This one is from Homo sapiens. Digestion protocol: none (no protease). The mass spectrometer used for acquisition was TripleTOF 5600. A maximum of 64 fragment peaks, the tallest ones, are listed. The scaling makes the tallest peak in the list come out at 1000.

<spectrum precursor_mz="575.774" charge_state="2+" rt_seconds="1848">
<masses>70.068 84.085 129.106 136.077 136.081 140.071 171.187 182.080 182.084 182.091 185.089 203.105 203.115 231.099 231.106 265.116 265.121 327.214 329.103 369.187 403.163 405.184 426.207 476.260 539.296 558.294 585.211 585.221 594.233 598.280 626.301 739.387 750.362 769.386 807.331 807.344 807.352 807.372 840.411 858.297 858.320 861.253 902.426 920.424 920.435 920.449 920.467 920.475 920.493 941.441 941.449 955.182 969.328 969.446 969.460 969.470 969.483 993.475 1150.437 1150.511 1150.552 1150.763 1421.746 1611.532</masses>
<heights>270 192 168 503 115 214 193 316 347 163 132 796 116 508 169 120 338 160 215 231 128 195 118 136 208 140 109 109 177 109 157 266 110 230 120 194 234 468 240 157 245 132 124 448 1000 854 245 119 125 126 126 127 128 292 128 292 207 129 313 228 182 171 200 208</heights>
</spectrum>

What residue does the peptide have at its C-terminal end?
It is tyrosine (Y).

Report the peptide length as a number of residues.
Residues: 10.

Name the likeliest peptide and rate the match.
1. TELGRPDAEY	0.99

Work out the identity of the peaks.
182.080 = y1 | 594.233 = y5 | 807.372 = y7 | 920.449 = y8 | 231.099 = b2 | 769.386 = b7 | 840.411 = b8 | 969.460 = b9 | 902.426 = y8-H2O | 539.296 = b5-H2O | 203.105 = a2 | 327.214 = internal-LGR | 369.187 = internal-RPD | 426.207 = internal-GRPD | 70.068 = imm(P) | 136.077 = imm(Y)

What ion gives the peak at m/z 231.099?
You are looking at b2 at m/z 231.099, which corresponds to the first 2 residues (TE), charge 1+.

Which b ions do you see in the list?
b2, b7, b8 and b9.

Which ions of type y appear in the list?
y1, y5, y7 and y8.